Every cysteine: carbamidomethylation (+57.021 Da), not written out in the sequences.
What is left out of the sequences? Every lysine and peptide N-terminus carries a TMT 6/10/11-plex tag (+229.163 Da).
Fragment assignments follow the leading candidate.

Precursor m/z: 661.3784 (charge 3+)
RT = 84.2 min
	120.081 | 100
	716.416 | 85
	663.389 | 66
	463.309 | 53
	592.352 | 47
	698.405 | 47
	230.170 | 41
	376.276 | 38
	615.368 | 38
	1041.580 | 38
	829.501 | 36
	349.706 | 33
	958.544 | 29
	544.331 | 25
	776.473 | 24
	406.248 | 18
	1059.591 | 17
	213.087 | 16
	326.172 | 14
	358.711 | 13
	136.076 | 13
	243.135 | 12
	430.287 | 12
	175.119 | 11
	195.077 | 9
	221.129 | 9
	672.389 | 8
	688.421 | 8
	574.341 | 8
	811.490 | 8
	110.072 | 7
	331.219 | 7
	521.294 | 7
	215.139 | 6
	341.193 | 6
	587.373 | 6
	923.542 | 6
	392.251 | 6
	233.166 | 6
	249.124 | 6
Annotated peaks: {"120.081": "imm(F)", "215.139": "int(TL)", "221.129": "int(TF-CO)", "230.170": "cleaved tag", "243.135": "int(LE)", "249.124": "int(TF)", "331.219": "b1", "376.276": "y1", "430.287": "b2", "463.309": "y2", "544.331": "b3", "574.341": "y3-H2O", "587.373": "a4", "592.352": "y3", "615.368": "b4", "663.389": "y4", "688.421": "a5", "698.405": "b5-H2O", "716.416": "b5", "776.473": "y5", "811.490": "b6-H2O", "829.501": "b6", "923.542": "y6", "958.544": "b7", "1041.580": "b8-H2O", "1059.591": "b8"}
Call: TVNATLETFLAESK 99%
PTMs: only the fixed ones | Calculated monoisotopic mass: 1981.1138 Da | Precursor error: -0.2 ppm | Cleavages seen: 13 of 13 | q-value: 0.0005 | Protein match: Kinesin-like protein Klp10A (Klp10A, Q960Z0) | Residues: 730-743 | Protein's organism: Drosophila melanogaster | Order not shown by the fragments: none

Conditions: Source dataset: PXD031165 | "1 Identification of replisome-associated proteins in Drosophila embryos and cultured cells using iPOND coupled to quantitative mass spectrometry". Sample organism: Drosophila melanogaster. Recorded for this sample: extract: iPOND streptavidin pull-down of EdU-labelled nascent chromatin; multiplexed conditions: EdU pulse and thymidine chase replicates. enzyme=trypsin. The peptide ions were fragmented by HCD.